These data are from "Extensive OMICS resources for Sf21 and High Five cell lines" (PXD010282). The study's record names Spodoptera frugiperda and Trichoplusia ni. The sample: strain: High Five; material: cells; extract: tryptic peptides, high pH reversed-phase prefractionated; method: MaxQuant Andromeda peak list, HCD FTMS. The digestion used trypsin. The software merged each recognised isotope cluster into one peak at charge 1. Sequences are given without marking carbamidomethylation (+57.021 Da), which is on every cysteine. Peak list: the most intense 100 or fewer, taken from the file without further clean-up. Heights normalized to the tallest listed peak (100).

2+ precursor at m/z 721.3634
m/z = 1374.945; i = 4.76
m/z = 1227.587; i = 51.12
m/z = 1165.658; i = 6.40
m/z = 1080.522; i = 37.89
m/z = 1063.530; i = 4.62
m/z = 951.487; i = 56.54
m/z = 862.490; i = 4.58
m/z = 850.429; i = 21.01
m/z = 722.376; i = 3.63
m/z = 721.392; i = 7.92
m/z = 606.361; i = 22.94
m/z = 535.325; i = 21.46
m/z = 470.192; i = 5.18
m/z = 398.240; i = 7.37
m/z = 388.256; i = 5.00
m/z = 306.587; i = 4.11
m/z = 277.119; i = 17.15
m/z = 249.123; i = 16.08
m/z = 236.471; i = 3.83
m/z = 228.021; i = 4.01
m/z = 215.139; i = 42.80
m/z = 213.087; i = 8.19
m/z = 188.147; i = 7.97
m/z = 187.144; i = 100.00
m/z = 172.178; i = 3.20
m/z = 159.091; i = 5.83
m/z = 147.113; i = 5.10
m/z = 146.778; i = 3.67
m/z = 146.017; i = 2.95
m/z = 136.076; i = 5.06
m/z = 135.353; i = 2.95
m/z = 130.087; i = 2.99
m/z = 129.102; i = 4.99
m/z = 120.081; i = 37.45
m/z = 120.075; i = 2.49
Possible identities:
- TLFETEDAFQIK 99%
Modifications: none; Elemental formula: C66H100N14O22; Monoisotopic mass: 1440.7137 Da; Mass error: -1.0 ppm; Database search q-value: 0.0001; Protein match: Myosin-IB isoform X1 (LOC113492074, A0A7E5VA48); Location: 749-760; Protein's organism: Trichoplusia ni; Order taken from the database: T1-L2, E6-D7, Q10-I11
Fragment annotation:
ion	m/z
a2	187.144
y8	951.487
y10	1227.587
b2	215.139
y9	1080.522
F immonium	120.081
y5	606.361
y4	535.325
y7	850.429
internal FE	277.119
internal FE-CO	249.123
a2+i	188.147
y1	147.113
y3	388.256
y1-H2O	129.102
y1-NH3	130.087